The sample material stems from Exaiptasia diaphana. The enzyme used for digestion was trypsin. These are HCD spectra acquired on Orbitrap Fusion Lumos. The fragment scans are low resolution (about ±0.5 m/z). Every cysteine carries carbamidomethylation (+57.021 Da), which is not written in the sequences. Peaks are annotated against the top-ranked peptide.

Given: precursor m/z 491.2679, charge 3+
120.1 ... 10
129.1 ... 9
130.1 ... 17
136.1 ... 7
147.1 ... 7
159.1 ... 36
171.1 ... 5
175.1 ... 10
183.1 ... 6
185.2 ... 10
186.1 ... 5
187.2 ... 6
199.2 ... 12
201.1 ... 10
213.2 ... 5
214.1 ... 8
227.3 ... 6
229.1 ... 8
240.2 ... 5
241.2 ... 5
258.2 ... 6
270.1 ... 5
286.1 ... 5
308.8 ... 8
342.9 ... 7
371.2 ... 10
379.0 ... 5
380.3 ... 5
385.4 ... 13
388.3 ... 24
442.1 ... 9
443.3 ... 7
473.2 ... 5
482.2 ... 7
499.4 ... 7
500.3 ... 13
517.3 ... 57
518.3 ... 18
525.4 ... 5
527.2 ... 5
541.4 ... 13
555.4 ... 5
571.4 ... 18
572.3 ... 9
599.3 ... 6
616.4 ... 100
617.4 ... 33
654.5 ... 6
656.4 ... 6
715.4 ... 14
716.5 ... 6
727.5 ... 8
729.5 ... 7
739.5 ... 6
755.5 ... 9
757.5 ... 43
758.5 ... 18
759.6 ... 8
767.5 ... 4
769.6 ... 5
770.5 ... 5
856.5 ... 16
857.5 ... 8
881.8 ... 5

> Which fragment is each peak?
y1+ +R: 175.1
y3+ +NV: 388.3
y4+ +E: 517.3
y5+ +V: 616.4
y6+ +V: 715.4
b2+ +KE: 258.2
b5+ +LAE: 571.4
b6+ +W: 757.5
b7+ +V: 856.5
y4-H2O+: 499.4
y4-NH3+: 500.3
b2-H2O+: 240.2
b2-NH3+: 241.2
b6-H2O+: 739.5
b3+ or y3-NH3+: 371.2
W immonium: 159.1
y4+ isotope: 518.3
b5+ isotope: 572.3
y5+ isotope: 617.4
y6+ isotope: 716.5
b6+ isotope: 758.5
b7+ isotope: 857.5

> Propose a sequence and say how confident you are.
- KELAEWVVENVR - 99%

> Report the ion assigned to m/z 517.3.
The m/z 517.3 peak is y4+, meaning the last 4 residues (ENVR), charge 1+.

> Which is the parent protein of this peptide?
Reticulocalbin-3 (A0A913XEB8), residues 96 to 107.